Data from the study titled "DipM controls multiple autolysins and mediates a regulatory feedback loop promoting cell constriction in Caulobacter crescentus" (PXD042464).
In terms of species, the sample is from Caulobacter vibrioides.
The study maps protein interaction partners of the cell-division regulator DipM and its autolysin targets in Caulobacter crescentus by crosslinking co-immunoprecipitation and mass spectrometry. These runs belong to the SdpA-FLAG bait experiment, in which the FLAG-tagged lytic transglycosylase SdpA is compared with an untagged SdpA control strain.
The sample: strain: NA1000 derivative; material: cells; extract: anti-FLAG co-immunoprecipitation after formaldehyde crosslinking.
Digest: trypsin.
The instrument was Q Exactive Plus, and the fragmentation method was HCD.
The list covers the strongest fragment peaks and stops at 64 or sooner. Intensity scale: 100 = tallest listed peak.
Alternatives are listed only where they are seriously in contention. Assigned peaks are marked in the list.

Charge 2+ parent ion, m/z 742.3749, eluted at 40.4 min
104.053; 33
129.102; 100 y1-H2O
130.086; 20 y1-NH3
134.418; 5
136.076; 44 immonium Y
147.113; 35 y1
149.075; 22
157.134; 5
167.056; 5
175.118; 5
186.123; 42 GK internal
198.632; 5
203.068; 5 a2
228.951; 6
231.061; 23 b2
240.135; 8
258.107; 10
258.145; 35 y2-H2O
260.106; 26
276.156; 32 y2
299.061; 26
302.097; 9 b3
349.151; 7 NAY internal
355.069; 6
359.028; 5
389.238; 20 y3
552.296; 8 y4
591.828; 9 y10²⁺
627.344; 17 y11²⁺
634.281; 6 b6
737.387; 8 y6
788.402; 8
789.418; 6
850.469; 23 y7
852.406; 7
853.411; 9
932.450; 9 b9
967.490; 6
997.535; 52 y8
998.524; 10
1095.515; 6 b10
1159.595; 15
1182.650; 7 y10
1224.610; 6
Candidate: DDAGKFLNAYIEK
Conf.: 99%
Alternative assignments: none close
Mods: none; Calculated mass: 1482.7355 Da; Error: -0.1 ppm; Order not shown by the fragments: G4-K5, N8-A9